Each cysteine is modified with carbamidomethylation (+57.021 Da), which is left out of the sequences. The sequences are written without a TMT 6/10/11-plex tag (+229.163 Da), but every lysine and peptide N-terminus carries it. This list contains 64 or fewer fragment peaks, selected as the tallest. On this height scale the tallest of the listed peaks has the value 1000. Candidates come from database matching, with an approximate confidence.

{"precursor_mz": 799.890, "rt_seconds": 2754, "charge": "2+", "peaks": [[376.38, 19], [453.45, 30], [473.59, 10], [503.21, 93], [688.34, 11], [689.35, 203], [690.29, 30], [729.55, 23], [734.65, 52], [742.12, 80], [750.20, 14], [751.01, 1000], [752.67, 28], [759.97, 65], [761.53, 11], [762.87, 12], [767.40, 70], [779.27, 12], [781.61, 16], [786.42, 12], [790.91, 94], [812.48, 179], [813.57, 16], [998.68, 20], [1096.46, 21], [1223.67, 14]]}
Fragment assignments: 751.01 (precursor-H3PO4++), 689.35 (y4), 812.48 (b6-H3PO4), 790.91 (precursor-H2O++), 503.21 (b3), 690.29 (y4 13C), 729.55 (b5), 1096.46 (y7), 998.68 (y7-H3PO4), 376.38 (y1), 813.57 (b6-H3PO4 13C)
Candidate peptides:
1) GSEPET[Phospho]PSEK, probability 90%
Modifications: phosphorylation on T6
Formula: C59[13C]8H110N13[15N]2O27P
Matched intensity: 79%
Cleavages seen: 4 of 9
From protein: SRC kinase signaling inhibitor 1 (Srcin1, Q9QWI6)
Organism: Mus musculus
Order not fixed by the main ion series: G1-E3, P4-E5, P7-E9

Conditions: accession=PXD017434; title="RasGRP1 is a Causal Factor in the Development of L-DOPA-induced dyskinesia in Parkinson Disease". Source species: Mus musculus. Sample details: material: striatum; treatment: L-DOPA; extract: phosphopeptide enrichment (Fe-NTA). Protease used: trypsin. Instrument = Orbitrap Fusion; fragmentation = CID. Fragment masses are of low resolution, good to about 0.5 m/z.